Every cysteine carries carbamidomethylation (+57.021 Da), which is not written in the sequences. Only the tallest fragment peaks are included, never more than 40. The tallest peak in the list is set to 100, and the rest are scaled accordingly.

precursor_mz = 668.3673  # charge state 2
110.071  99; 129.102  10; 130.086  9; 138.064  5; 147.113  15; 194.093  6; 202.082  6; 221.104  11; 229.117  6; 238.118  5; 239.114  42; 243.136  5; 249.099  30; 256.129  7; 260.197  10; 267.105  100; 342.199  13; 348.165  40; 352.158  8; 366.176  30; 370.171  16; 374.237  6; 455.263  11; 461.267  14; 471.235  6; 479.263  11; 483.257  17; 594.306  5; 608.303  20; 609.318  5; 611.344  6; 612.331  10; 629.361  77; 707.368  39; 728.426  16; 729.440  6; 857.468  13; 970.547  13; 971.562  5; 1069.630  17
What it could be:
- HEVLEVPASNIK (99%)
Mods: none
Theoretical neutral mass: 1334.7194 Da
Share of listed intensity explained: 90%
Protein: Small ribosomal subunit protein uS8 (rpsH, P66632)
Measured neutral mass: 1334.720 Da
Order not fixed by the main ion series: H1-E2, P7-A8
Peak identities: 110.071 = H immonium, 129.102 = y1-H2O, 130.086 = y1-NH3, 147.113 = y1, 202.082 = internal SN, 229.117 = internal EV, 238.118 = internal PAS-H2O, 239.114 = a2, 249.099 = b2-H2O, 256.129 = internal PAS, 260.197 = y2, 267.105 = b2, 342.199 = internal EVL, 348.165 = b3-H2O, 366.176 = b3, 370.171 = internal PASN, 374.237 = y3, 461.267 = y4, 479.263 = b4, 483.257 = internal PASNI, 608.303 = b5, 611.344 = y6-H2O, 612.331 = y6-NH3, 629.361 = y6, 707.368 = b6, 728.426 = y7, 857.468 = y8, 970.547 = y9, 1069.630 = y10

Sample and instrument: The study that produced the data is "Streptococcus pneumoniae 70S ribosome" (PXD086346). This sample is of Streptococcus pneumoniae TIGR4 origin. Recorded for this sample: strain: TIGR4; material: purified 70S ribosome; genotype: wild type; extract: in-gel trypsin digest, three gel slices. Peptides were produced with trypsin as the protease. MS/MS acquired on Q Exactive HF.